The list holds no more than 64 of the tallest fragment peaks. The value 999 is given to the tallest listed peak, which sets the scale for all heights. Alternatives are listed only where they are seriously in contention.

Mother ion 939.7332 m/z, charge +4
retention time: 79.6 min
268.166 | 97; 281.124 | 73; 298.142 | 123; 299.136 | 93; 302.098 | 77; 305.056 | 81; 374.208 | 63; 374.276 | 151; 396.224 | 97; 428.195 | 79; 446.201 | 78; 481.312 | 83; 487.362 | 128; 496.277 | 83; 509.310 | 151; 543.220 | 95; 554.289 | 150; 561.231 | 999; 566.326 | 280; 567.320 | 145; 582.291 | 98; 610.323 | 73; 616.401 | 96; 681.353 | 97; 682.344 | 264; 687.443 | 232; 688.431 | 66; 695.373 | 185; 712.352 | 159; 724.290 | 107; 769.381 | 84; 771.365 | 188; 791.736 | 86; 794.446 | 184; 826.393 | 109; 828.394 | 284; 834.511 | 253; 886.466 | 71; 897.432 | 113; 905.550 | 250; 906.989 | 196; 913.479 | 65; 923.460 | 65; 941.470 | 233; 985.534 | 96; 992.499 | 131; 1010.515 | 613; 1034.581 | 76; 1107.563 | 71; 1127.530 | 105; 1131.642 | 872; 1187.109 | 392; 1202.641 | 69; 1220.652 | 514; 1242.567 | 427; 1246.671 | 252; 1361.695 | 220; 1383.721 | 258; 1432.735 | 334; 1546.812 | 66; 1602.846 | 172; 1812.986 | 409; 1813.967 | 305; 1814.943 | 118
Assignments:
m/z 374.276: y3 +KVK
m/z 487.362: y4 +L
m/z 616.401: y5 +E
m/z 687.443: y6 +A
m/z 834.511: y7 +F
m/z 905.550: y8 +A
m/z 1034.581: y9 +E
m/z 1131.642: y10 +P
m/z 566.326: y10(2+)
m/z 1246.671: y11 +D
m/z 1361.695: y12 +D
m/z 1432.735: y13 +A
m/z 1602.846: y15 +GL
m/z 1812.986: y17 +PL
m/z 906.989: y17(2+)
m/z 1187.109: y23(2+)
m/z 791.736: y23(3+)
m/z 681.353: b8
m/z 794.446: b9 +I
m/z 1010.515: b11 +TD
m/z 1107.563: b12 +P
m/z 1220.652: b13 +L
m/z 1383.721: b14 +Y
m/z 992.499: b11-H2O
m/z 1202.641: b13-H2O
m/z 268.166: internal-GPL
m/z 298.142: internal-PEA
m/z 299.136: internal-PGGS
m/z 302.098: internal-ADD
m/z 374.208: internal-PLY
m/z 446.201: internal-PGGSF
m/z 561.231: internal-PGGSFD
Best match: VAGGPLGEITDPLYPGGSFDPLGLADDPEAFAELKVK
Estimated confidence: very high
Also possible: none found
Elemental formula: C172H263N39O55
Monoisotopic mass: 3754.8982 Da
Precursor error: +1.5 ppm
Matched intensity: 65%
Measured neutral mass: 3754.904 Da

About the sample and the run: The peptides come from proteins digested with trypsin. Acquisition: HCD on Q Exactive HF.